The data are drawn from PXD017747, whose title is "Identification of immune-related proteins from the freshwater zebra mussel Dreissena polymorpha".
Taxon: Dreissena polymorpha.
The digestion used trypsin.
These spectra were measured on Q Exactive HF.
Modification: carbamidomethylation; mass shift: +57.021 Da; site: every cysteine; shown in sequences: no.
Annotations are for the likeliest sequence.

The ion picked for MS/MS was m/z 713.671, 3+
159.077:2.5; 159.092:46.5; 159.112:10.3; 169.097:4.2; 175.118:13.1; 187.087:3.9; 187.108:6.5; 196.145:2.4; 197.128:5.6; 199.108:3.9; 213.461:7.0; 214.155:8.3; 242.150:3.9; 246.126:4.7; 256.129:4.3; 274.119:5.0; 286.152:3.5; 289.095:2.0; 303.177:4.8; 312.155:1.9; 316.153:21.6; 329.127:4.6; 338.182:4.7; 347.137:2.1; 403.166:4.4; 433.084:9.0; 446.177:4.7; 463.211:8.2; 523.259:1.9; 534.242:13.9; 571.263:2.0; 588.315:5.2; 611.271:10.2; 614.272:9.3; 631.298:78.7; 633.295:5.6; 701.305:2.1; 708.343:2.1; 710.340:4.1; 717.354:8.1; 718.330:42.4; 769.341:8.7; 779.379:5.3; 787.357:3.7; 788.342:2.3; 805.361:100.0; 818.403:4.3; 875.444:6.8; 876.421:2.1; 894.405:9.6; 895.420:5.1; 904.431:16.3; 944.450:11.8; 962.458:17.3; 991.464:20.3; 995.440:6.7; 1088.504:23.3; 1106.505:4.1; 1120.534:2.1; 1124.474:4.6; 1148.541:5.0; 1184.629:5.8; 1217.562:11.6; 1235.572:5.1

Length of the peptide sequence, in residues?
Length: 19 residues.

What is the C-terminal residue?
The residue is arginine (R).

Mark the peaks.
159.077 → int TG
159.092 → imm W
159.112 → int SV-CO
169.097 → int PA
175.118 → y1
187.108 → int SV
199.108 → b2-NH3
246.126 → int SW-CO
256.129 → int SPA
274.119 → int SW
286.152 → y2-NH3
289.095 → int CQ
303.177 → y2
316.153 → y5 2+
329.127 → int PAC
347.137 → int SVC
403.166 → int CLE
446.177 → y3-NH3
463.211 → y3
534.242 → y4
588.315 → b5
614.272 → y5-NH3
631.298 → y5
701.305 → y6-NH3
717.354 → b6
718.330 → y6
787.357 → y7-H2O
788.342 → y7-NH3
805.361 → y7
818.403 → b7
904.431 → y8
944.450 → b9-H2O
962.458 → b9
991.464 → y9
1148.541 → b10
1217.562 → b11-H2O
1235.572 → b11

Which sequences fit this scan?
KSVCLETGSWSVSSPACQR, probability 0.99

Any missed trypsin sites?
1 skipped, after K1.

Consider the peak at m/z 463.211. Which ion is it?
That's y3 at m/z 463.211, in other words the last 3 residues (CQR), charge 1+.

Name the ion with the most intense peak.
Ion y7 is the peak at m/z 805.361: the last 7 residues (SSPACQR), charge 1+.

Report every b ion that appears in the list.
b5, b6, b7, b9, b10 and b11.